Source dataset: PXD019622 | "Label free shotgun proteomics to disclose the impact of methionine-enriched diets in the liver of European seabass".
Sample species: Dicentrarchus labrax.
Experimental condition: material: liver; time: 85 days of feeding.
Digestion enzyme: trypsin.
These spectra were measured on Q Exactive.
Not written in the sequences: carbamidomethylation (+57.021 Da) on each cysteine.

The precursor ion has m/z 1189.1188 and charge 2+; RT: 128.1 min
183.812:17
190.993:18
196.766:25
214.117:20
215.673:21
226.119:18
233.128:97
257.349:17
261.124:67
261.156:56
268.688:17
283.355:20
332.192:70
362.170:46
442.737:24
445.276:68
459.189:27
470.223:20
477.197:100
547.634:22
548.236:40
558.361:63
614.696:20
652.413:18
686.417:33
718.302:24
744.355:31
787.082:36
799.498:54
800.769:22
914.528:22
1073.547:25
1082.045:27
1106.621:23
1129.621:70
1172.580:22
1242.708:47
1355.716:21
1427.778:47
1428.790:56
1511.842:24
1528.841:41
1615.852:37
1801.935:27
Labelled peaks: 261.156 (y2 +NK) | 332.192 (y3 +A) | 445.276 (y4 +L) | 558.361 (y5 +L) | 686.417 (y6 +Q) | 799.498 (y7 +L) | 914.528 (y8 +D) | 1129.621 (y10 +SQ) | 1242.708 (y11 +L) | 1427.778 (y13 +GQ) | 1528.841 (y14 +T) | 1615.852 (y15 +S) | 1801.935 (y17 +DA) | 1082.045 (y20(2+) +PYT) | 1073.547 (y20-NH3(2+)) | 744.355 (b7-H2O) | 233.128 (PY-CO internal) | 261.124 (PY internal) | 362.170 (TPY internal) | 477.197 (PYTD internal) | 548.236 (PYTDA internal) | 1428.790 (y13 13C)
Putative IDs:
1. LTPYTDASTGQLSQDLQLLANK (0.99)
Mods: none
Elemental formula: C103H169N27O37
Calculated monoisotopic mass: 2376.2173 Da
Error: +2.4 ppm
Matched intensity: 70%
Bonds covered: 14 of 21
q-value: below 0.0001
From protein: Apolipoprotein Eb (A0A8C4DAF8)
Protein positions: 87-108
Protein's organism: Dicentrarchus labrax
Precursor neutral mass: 2376.223 Da
Stretches of unproven order: L1-T2, P3-T5, D6-A7, G10-Q11, S13-Q14, N21-K22